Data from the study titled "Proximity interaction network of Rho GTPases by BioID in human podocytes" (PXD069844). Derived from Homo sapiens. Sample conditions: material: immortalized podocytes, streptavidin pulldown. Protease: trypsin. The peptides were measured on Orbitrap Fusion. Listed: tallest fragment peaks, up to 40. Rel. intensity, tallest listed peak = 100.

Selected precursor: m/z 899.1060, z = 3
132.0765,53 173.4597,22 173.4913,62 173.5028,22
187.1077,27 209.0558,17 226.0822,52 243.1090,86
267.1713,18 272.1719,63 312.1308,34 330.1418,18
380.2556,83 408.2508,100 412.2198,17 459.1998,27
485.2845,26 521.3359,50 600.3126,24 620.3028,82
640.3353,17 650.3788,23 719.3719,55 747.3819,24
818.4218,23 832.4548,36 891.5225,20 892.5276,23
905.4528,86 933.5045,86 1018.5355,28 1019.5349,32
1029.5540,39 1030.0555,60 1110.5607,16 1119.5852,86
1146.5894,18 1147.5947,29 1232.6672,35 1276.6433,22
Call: NQSFC[+58.0055]PTVNLDK[+58.0055]LWTLVSEQTR
Estimated probability: 35%
Not ruled out: anything else - 65%
Measured neutral mass: 2694.296 Da
Fragment annotation:
  620.30 y5
  719.37 y6
  832.45 y7
  933.50 y8
  1119.59 y9
  1232.67 y10
  1029.55 y17++
  243.11 b2
  330.14 b3
  226.08 b2-NH3
  312.13 b3-H2O
  459.20 b4-H2O
  412.22 int. PTVN
  640.34 int. PTVNLD
  1030.06 y17++ M+1